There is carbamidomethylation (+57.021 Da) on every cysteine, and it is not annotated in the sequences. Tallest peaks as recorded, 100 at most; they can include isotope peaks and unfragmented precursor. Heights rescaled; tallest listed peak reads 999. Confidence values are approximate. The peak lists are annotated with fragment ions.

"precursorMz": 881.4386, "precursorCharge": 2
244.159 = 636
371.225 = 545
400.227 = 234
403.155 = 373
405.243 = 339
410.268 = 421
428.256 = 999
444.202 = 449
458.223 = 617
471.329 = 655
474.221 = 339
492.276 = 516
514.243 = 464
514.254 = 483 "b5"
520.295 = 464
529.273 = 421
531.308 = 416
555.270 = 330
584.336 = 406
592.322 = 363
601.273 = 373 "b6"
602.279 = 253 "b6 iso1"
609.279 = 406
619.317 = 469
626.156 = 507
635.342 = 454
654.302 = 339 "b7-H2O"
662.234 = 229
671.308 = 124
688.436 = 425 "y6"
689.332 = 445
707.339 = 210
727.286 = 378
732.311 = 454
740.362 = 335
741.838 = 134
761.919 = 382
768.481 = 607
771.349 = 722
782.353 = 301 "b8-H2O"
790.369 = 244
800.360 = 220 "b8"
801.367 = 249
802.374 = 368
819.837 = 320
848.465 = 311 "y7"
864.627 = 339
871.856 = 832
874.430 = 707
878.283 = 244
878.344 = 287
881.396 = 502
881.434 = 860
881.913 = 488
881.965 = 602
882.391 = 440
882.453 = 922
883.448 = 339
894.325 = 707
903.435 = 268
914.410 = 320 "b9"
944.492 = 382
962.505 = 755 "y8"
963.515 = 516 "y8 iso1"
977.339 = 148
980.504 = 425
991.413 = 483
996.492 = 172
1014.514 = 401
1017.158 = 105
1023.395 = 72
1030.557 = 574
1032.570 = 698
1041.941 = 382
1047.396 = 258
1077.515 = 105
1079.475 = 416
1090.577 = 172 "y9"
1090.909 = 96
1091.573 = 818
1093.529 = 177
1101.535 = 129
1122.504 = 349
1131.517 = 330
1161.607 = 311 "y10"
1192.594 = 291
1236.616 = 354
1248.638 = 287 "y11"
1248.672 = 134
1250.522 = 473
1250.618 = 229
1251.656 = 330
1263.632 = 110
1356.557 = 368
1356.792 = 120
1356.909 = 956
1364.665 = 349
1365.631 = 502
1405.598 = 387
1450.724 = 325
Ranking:
  GLVEDSAQNCFALIPK: 0.90
Mods: only the fixed ones | Theoretical neutral mass: 1760.8767 Da | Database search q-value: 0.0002 | Measured neutral mass: 1760.863 Da | Specificity: one end was not made by the enzyme | Residues whose order the peaks leave open: G1-D5, F11-K16

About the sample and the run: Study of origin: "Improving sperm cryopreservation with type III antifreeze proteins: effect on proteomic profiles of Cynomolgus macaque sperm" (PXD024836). Sample details: organism: Macaca fascicularis; material: sperm. Protein digestion was performed with trypsin. Tandem mass spectra were obtained on timsTOF Pro.